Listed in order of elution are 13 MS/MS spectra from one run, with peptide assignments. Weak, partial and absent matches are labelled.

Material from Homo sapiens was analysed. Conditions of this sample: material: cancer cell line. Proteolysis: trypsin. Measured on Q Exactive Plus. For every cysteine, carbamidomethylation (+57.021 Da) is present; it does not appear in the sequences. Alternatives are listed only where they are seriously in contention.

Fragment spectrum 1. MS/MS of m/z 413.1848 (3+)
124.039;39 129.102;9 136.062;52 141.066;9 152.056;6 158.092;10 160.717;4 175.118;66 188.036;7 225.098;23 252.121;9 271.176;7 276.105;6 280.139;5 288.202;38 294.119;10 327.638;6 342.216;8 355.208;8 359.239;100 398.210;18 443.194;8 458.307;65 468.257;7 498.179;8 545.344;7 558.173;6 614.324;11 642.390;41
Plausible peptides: {"GM[Oxidation]SHS[Phospho]PSVALR": "likely", "GM[Oxidation]S[Phospho]HSPSVALR": "unlikely"}
The peaks do not settle the modification site.
Explained peaks (first sequence): b2-CH4SO at 141.066; y1-NH3 at 158.092; y1 at 175.118; internal-SH at 225.098; y2-NH3 at 271.176; y2 at 288.202; y3-NH3 at 342.216; y3 at 359.239; y4 at 458.307; y9-H3PO4 2+ at 468.257; b5-H3PO4 at 498.179; y5 at 545.344; y6 at 642.390

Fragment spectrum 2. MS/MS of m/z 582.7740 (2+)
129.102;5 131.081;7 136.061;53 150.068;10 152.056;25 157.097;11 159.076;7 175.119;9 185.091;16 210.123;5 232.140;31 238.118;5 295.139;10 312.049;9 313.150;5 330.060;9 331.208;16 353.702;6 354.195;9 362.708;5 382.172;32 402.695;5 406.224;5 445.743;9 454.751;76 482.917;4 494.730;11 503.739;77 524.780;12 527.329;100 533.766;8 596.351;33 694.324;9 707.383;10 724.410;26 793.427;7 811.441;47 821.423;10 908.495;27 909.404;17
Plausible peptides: {"GTPSQS[Phospho]PVVGR": "confident"}
Elemental formula: C45H78N15O19P
Explained intensity: 70%
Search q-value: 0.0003
Residues whose order the peaks leave open: G1-T2, P3-Q5, P7-V8
Explained peaks: internal-VG-CO at 129.102; a2 at 131.081; internal-VG at 157.097; b2 at 159.076; y1 at 175.119; internal-PS at 185.091; y2 at 232.140; b3-H2O at 238.118; internal-PSQ-H2O at 295.139; internal-PSQ at 313.150; y3 at 331.208; y7-H3PO4 2+ at 362.708; y7-H2O 2+ at 402.695; y8-H3PO4 2+ at 406.224; y9-H3PO4 2+ at 454.751; y9-H2O 2+ at 494.730; y9 2+ at 503.739; y5 at 527.329; y6-H3PO4 at 596.351; y6 at 694.324; y7-H3PO4 at 724.410; y8-H3PO4 at 811.441; y9-H3PO4 at 908.495

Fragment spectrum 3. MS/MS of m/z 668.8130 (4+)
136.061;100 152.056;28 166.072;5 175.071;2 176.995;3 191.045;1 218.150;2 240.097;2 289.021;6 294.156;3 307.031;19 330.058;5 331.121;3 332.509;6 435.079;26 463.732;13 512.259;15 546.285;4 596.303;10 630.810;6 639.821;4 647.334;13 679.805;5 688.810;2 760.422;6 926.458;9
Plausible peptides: {"GVHIHQAGGS[Phospho]PPASSTSSSSLTNDVAK": "probable"}
Elemental formula: C107H175N34O44P
Explained intensity: 29%
Residues whose order the peaks leave open: G1-H3, I4-S14, S15-S20, N23-V25, A26-K27
Explained peaks: y2 at 218.150; b3 at 294.156; b10-H3PO4 2+ at 463.732; b11-H3PO4 2+ at 512.259; y5 at 546.285; b13-H3PO4 2+ at 596.303; b14-H3PO4 2+ at 639.821; y6 at 647.334; b14-H2O 2+ at 679.805; b14 2+ at 688.810; y7 at 760.422; b10-H3PO4 at 926.458

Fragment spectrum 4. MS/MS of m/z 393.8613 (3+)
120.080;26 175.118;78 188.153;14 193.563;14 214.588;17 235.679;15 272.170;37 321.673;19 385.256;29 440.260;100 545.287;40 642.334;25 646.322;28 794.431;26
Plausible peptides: {"RTS[Phospho]LPCIPR": "likely", "RT[Phospho]SLPCIPR": "unlikely"}
The peaks do not settle the modification site.
Explained peaks (first sequence): y1 at 175.118; y2 at 272.170; y5 2+ at 321.673; y3 at 385.256; b4-H3PO4 at 440.260; y4 at 545.287; y5 at 642.334

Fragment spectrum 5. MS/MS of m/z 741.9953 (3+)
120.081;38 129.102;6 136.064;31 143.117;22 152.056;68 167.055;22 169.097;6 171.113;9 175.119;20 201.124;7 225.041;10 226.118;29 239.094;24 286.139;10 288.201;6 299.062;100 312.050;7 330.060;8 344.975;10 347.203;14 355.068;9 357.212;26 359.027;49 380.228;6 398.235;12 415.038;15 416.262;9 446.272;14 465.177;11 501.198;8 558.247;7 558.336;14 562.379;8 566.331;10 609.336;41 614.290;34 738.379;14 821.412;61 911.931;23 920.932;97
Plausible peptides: {"VADPDHDHTGFLT[Phospho]EYVATR": "probable"}
Elemental formula: C94H139N26O35P
Explained intensity: 37%
Residues whose order the peaks leave open: V1-A2, P4-T13, A17-T18
Explained peaks: F immonium at 120.081; a2 at 143.117; b2 at 171.113; y1 at 175.119; b3 at 286.139; y3 at 347.203; y4 at 446.272; y5 at 609.336; y6 at 738.379; y7-H3PO4 at 821.412; y16-H3PO4 2+ at 920.932

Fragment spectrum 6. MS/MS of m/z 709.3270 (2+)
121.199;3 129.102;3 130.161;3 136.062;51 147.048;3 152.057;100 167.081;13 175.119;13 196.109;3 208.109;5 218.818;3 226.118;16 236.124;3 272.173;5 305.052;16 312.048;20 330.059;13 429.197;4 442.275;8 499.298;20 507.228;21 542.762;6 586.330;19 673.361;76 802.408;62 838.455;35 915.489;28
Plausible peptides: {"DPLT[Phospho]HTSNSLPR": "probable"}
Elemental formula: C56H93N18O23P
Explained intensity: 20%
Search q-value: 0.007
Residues whose order the peaks leave open: D1-T6, N8-L10
Explained peaks: y1 at 175.119; y2 at 272.173; y5 at 586.330; y6 at 673.361

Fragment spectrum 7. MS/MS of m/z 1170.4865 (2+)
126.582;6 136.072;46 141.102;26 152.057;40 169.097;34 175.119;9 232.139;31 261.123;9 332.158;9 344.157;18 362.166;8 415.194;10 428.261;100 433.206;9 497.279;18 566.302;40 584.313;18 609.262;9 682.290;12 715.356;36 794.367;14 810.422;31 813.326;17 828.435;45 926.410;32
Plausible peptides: {"APYTCGGDSDQYVLMSS[Phospho]PVGR": "confident"}
Elemental formula: C95H147N26O37PS2
Explained intensity: 66%
Residues whose order the peaks leave open: A1-P2, C5-V13, S16-S17, P18-V19
Explained peaks: a2 at 141.102; b2 at 169.097; y1 at 175.119; y2 at 232.139; internal-PY at 261.123; b3 at 332.158; b4-H2O at 415.194; y4 at 428.261; b4 at 433.206; y5-H3PO4 at 497.279; y6-H3PO4 at 584.313; y6 at 682.290; y7-H3PO4 at 715.356; y7 at 813.326; y8-H3PO4 at 828.435; y8 at 926.410

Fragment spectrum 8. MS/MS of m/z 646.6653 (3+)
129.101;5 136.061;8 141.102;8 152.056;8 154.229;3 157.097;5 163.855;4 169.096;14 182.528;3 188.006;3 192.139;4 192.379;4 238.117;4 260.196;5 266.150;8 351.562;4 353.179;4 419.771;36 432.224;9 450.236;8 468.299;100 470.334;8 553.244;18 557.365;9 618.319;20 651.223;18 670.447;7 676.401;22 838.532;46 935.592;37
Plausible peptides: {"M[Oxidation]AS[Phospho]PPAPSPAPPAISPIIK": "probable", "M[Oxidation]ASPPAPS[Phospho]PAPPAISPIIK": "unlikely"}
The peaks do not settle the modification site.
Elemental formula: C85H141N20O27PS
Explained intensity: 77%
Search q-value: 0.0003
Residues whose order the peaks leave open: M1-A6, P7-A10, P12-A13, P16-I17, I18-K19
Explained peaks (first sequence): y1-H2O at 129.101; internal-PA-CO at 141.102; internal-PA at 169.096; y2 at 260.196; internal-PPA at 266.150; internal-PAPS at 353.179; y8 2+ at 419.771; internal-PPAPS at 450.236; y9 2+ at 468.299; y4 at 470.334; b6-H3PO4 at 553.244; y5 at 557.365; b6 at 651.223; y6 at 670.447; y8 at 838.532; y9 at 935.592

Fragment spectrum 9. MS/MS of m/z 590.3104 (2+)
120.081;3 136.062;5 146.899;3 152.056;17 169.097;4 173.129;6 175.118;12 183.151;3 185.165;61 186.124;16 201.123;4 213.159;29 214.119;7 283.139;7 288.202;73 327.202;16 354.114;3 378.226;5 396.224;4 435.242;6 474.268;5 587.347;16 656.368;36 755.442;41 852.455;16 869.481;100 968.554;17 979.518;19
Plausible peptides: {"IVNVS[Phospho]LADLR": "confident"}
Elemental formula: C48H87N14O18P
Explained intensity: 82%
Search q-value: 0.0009
Residues whose order the peaks leave open: I1-V2, V4-S5, A7-D8
Explained peaks: y1 at 175.118; a2 at 185.165; internal-VN-CO at 186.124; b2 at 213.159; internal-VN at 214.119; y2 at 288.202; b3 at 327.202; y7-H3PO4 2+ at 378.226; y8-H3PO4 2+ at 435.242; y4 at 474.268; y5 at 587.347; y6-H3PO4 at 656.368; y7-H3PO4 at 755.442; y8-H3PO4 at 869.481; y9-H3PO4 at 968.554

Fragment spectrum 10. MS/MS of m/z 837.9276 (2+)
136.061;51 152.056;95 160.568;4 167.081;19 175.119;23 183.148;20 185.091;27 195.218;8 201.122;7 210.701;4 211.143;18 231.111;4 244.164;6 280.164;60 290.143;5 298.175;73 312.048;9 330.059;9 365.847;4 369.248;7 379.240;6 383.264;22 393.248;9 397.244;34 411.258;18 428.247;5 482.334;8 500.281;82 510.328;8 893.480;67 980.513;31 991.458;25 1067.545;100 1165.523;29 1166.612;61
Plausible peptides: {"IPSIVSSPLNS[Phospho]PLDR": "confident"}
Elemental formula: C70H120N19O26P
Explained intensity: 78%
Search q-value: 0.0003
Residues whose order the peaks leave open: I1-P2, P8-S11, P12-L13
Explained peaks: internal-PS-H2O at 167.081; y1 at 175.119; a2 at 183.148; internal-PS at 185.091; internal-SI at 201.122; b2 at 211.143; b3-H2O at 280.164; y2 at 290.143; b3 at 298.175; a4 at 383.264; b4-H2O at 393.248; internal-PSIV at 397.244; b4 at 411.258; a5 at 482.334; y4 at 500.281; b5 at 510.328; y8-H3PO4 at 893.480; y9-H3PO4 at 980.513; y8 at 991.458; y10-H3PO4 at 1067.545; y10 at 1165.523; y11-H3PO4 at 1166.612

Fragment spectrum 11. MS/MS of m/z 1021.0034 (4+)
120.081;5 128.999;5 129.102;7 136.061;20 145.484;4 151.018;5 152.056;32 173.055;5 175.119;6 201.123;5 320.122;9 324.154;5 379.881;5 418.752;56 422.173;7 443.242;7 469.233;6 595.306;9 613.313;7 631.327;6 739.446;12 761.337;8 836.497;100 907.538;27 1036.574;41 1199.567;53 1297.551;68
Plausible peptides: {"TGKPLS[Phospho]PEEQFEQQTVHFTIGPPETSVEAPPVVTAPR": "possible"}
Explained peaks: F immonium at 120.081; y1 at 175.119; internal-TV at 201.123; internal-PPE at 324.154; y8 2+ at 418.752; y7 at 739.446; y8 at 836.497; y9 at 907.538; y10 at 1036.574

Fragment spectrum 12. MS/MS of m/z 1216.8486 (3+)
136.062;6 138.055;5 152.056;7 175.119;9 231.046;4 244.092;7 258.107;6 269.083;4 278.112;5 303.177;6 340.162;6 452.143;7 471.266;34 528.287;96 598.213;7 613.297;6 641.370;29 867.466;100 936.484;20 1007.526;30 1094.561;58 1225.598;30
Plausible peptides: {"GAEQDNPNQYSWGENYAGSSGLMSAS[Phospho]PELGPAQR": "probable"}
Elemental formula: C150H223N44O59PS
Explained intensity: 93%
Residues whose order the peaks leave open: G1-E3, Q4-S26, P27-E28, P31-A32
Explained peaks: y1 at 175.119; internal-QD at 244.092; b3 at 258.107; internal-NY at 278.112; y2 at 303.177; internal-PNQ at 340.162; y4 at 471.266; y5 at 528.287; b6-NH3 at 598.213; y12-H3PO4 2+ at 613.297; y6 at 641.370; y8 at 867.466; y9-H3PO4 at 936.484; y10-H3PO4 at 1007.526; y11-H3PO4 at 1094.561; y12-H3PO4 at 1225.598

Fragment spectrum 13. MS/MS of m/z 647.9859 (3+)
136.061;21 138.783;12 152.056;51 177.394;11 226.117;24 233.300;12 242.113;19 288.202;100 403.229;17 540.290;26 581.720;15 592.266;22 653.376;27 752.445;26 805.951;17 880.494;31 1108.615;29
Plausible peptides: {"[Acetyl]-AQSS[Phospho]PQLDIQVLHDLR": "likely", "[Acetyl]-AQS[Phospho]SPQLDIQVLHDLR": "unlikely"}
The peaks do not settle the modification site.
Explained peaks (first sequence): internal-PQ at 226.117; b2 at 242.113; y2 at 288.202; y3 at 403.229; y4 at 540.290; y5 at 653.376; y6 at 752.445; y7 at 880.494; y9 at 1108.615